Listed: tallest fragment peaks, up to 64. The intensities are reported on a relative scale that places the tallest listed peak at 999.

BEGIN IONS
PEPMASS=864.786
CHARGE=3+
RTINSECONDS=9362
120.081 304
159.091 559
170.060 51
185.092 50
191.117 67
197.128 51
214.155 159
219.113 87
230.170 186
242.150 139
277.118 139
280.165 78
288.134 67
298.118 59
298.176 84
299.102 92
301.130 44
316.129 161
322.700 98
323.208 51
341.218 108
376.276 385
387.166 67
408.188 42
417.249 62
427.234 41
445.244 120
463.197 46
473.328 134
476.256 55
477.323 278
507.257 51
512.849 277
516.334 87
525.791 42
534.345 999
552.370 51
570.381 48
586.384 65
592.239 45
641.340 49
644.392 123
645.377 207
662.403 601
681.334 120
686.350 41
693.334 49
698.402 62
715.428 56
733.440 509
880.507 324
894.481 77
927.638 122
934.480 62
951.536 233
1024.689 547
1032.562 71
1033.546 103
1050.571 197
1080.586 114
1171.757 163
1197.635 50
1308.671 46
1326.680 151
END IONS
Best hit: QIVWNGPVGVFEWEAFAQGTK(+229.16) (firm, 99%)
Modifications: a TMT 6/10/11-plex tag on K21
Molecular formula: C120[13C]4H179N28[15N]O32
Monoisotopic mass: 2591.3375 Da
Backbone bonds with an ion: 15 of 20
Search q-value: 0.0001
Taxon: Felis catus
Ions assigned:
ion	m/z
imm F	120.081
imm W	159.091
AF-CO internal	191.117
PV internal	197.128
a2+	214.155
AF internal	219.113
whole tag	230.170
b2+	242.150
FE internal	277.118
EW-CO internal	288.134
EW-H2O internal	298.118
WN internal	301.130
EW internal	316.129
y4-H2O++	322.700
b3-H2O+	323.208
b3+	341.218
y1+	376.276
WEA internal	387.166
FEW internal	463.197
y2+	477.323
y3-H2O+	516.334
y3+	534.345
FEWE internal	592.239
b5+	641.340
y4-H2O+	644.392
y4-NH3+	645.377
y4+	662.403
b6-NH3+	681.334
y5-H2O+	715.428
y5+	733.440
y6+	880.507
b8+	894.481
b9-NH3+	934.480
y7+	951.536
b10-H2O+	1032.562
b10+	1050.571
y8+	1080.586
b11+	1197.635
b12-H2O+	1308.671
b12+	1326.680

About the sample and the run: Species sampled: Felis catus. Recorded for this sample: material: kidney medulla. The proteins had been digested by trypsin. Acquisition was done on Orbitrap Fusion Lumos.